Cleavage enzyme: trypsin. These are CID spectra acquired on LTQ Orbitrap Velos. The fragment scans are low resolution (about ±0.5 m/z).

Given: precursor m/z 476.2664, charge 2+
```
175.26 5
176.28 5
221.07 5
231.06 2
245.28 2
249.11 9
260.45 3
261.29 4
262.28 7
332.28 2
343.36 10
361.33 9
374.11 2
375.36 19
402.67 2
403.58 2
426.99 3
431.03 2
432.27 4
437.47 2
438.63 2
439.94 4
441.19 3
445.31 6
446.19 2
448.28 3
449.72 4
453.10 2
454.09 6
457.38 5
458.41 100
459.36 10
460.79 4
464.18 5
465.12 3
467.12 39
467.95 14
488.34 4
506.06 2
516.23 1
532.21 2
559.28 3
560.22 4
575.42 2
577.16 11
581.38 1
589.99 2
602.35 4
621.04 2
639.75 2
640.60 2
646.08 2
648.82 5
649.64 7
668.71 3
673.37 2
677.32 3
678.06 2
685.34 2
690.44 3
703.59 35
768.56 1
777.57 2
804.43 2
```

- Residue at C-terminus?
  The residue is arginine (R).

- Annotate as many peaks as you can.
  p-H2O++ at 467.12; y6+ at 703.59; y3+ at 375.36; b5+ at 577.16; y6-H2O++ at 343.36; b2+ at 249.11; y2+ at 262.28; y1+ at 175.26; b4+ at 464.18; a2+ at 221.07; y5+ at 602.35; b5-NH3+ at 560.22; y4+ at 488.34; b5-H2O+ at 559.28; b6+ at 690.44; b7+ at 777.57; b6-NH3+ at 673.37

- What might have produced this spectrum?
  FTTNIISR
Probability: 99%

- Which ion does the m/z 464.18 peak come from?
  You are looking at b4+ at m/z 464.18, which corresponds to the first 4 residues (FTTN), charge 1+.

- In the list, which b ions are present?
  b2, b4, b5, b6 and b7.

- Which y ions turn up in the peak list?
  y1, y2, y3, y4, y5 and y6.

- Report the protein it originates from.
  Uncharacterized protein (BN1723_011767, A0A0G4LAW1), residues 311 to 318 (other genes whose proteins hold it: 3).